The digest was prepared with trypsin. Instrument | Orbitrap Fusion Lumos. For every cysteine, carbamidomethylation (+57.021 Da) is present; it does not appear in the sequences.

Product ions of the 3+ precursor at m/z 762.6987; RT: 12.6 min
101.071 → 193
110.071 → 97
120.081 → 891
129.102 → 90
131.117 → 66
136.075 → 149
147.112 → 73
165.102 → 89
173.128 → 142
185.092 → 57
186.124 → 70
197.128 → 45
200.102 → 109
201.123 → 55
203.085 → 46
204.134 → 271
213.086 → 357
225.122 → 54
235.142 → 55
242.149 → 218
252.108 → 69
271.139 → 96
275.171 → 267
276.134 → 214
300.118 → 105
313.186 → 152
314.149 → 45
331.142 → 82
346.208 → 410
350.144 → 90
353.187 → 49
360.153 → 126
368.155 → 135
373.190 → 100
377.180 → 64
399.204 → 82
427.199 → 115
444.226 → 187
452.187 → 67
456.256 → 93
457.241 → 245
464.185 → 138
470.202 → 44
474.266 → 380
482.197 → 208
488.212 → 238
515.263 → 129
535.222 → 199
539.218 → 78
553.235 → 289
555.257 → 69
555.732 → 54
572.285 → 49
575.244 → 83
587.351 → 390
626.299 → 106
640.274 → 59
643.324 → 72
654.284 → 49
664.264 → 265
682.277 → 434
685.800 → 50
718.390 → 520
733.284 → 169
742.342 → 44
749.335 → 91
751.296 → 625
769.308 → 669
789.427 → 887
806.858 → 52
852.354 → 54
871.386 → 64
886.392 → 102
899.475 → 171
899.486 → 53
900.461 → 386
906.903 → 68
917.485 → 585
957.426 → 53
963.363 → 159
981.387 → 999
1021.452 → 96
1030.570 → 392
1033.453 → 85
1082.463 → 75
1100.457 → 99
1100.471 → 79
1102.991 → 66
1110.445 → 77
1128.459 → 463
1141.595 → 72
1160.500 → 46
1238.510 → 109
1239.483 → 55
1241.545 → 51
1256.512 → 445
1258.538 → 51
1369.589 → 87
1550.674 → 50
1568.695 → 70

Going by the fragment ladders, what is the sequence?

The precursor is at m/z 762.6987, its charge is 3+, and its neutral mass is 2285.074 Da.

We read the y series from the C-terminus, starting from water plus a proton (19.018):
y1 147.112: +128.094 = K
y2 204.134: +57.022 = G
y3 275.171: +71.037 = A
y4 346.208: +71.037 = A
y5 474.266: +128.058 = Q
y6 587.351: +113.085 = L/I
y7 718.390: +131.039 = M
y8 789.427: +71.037 = A
y9 917.485: +128.058 = Q
y10 1030.570: +113.085 = L/I
End of the y ladder to MH+: 1255.51 = an unassigned stretch

Series: b; read from: N-terminus; start: a proton (1.007):
b(n) 368.155: +367.148 = an unassigned stretch
b(n) 482.197: +114.042 = N
b(n) 553.235: +71.038 = A
b(n) 682.277: +129.042 = E
b(n) 769.308: +87.031 = S
b(n) 981.387: +212.079 = a gap, perhaps D + P
b(n) 1128.459: +147.072 = F
b(n) 1256.512: +128.053 = Q
b(n) 1369.589: +113.077 = L/I
b(n) 1568.695: +199.106 = a gap, perhaps A + Q

Reading, N- to C-terminus: [367.148]NAES[212.079]FQLQAMLQAAGK (unresolved stretches are given as masses). Mass does not tell L from I, so L stands for either.

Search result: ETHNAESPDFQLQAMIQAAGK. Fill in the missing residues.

ETH weighs 367.149, for the gap of 367.148.
PD weighs 212.080, for the gap of 212.079.
Its calculated mass is 2285.075 Da, and the precursor gives 2285.074.

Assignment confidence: near certain
Ions assigned:
  101.071 Imm-Q
  110.071 Imm-H
  120.081 Imm-F
  129.102 y1-H2O
  147.112 y1
  185.092 internal-SP
  186.124 y2-H2O
  200.102 internal-QA
  203.085 internal-AM
  204.134 y2
  213.086 b2-H2O
  242.149 internal-QL
  252.108 internal-HN
  271.139 internal-QAA
  275.171 y3
  276.134 internal-FQ
  300.118 internal-SPD
  313.186 internal-LQA
  331.142 internal-QAM
  346.208 y4
  350.144 b3-H2O
  360.153 internal-PDF
  368.155 b3
  373.190 internal-MIQ
  444.226 internal-LQAM
  452.187 internal-HNAE
  457.241 y5-NH3
  464.185 b4-H2O
  474.266 y5
  482.197 b4
  488.212 internal-PDFQ
  535.222 b5-H2O
  553.235 b5
  555.732 b10-H2O²⁺
  587.351 y6
  654.284 a6
  664.264 b6-H2O
  682.277 b6
  718.390 y7
  749.335 b13²⁺
  751.296 b7-H2O
  769.308 b7
  789.427 y8
  900.461 y9-NH3
  917.485 y9
  981.387 b9
  1030.570 y10
  1100.457 a10
  1110.445 b10-H2O
  1128.459 b10
  1141.595 y11-NH3
  1238.510 b11-H2O
  1239.483 b11-NH3
  1256.512 b11
  1369.589 b12
  1550.674 b14-H2O
  1568.695 b14